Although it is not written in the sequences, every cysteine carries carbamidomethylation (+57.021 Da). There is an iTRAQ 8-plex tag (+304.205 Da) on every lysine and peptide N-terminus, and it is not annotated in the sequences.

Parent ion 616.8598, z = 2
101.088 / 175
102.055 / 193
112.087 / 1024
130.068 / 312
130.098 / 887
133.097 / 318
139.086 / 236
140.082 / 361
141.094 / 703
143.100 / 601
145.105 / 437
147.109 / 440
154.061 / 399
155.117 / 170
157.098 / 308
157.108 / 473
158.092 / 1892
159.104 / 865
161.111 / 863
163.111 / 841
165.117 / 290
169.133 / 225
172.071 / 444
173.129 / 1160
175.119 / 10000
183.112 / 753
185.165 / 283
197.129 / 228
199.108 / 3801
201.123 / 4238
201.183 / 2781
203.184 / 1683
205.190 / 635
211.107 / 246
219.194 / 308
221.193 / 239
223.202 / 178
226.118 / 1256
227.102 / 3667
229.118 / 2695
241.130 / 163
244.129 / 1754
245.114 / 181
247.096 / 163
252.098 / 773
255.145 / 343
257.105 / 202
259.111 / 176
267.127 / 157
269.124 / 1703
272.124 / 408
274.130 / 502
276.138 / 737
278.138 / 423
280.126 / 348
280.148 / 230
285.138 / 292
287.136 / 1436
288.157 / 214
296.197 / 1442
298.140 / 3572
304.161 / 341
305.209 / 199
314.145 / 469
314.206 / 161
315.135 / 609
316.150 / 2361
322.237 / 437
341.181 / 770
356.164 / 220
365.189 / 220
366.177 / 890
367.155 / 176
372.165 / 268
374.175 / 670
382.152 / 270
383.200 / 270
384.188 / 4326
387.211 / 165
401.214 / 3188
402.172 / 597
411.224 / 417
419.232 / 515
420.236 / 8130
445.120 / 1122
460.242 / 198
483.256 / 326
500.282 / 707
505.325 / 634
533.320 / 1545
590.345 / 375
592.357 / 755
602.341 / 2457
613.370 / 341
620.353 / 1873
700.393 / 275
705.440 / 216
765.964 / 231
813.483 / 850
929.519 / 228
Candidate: DLSLVPER - 99%
Molecular formula: C47[13C]7H93N14[15N]O17
Monoisotopic mass: 1231.7079 Da
Precursor mass error: -2.3 ppm
Bond coverage: 7 of 7
Protein: Tubulin-specific chaperone C (Tbcc, M0R7S2)
Protein positions: 20-27
Stretches of unproven order: none
Peak assignments: 175.119 -> y1, 304.161 -> y2, 401.214 -> y3, 500.282 -> y4, 613.370 -> y5, 700.393 -> y6, 813.483 -> y7, 420.236 -> b1, 533.320 -> b2, 620.353 -> b3, 157.108 -> y1-H2O, 158.092 -> y1-NH3, 287.136 -> y2-NH3, 383.200 -> y3-H2O, 384.188 -> y3-NH3, 483.256 -> y4-NH3, 602.341 -> b3-H2O, 505.325 -> a2, 592.357 -> a3, 296.197 -> internal LSL-H2O, 314.206 -> internal LSL, 102.055 -> immonium E, 112.087 -> immonium R-NH3, 305.209 -> cleaved tag

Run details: Source species: Rattus rattus. Sample details: material: INS-1E insulinoma cells; strain: INS-1E. The digestion used trypsin. Instrument used: LTQ Orbitrap Velos. Fragmentation used: HCD.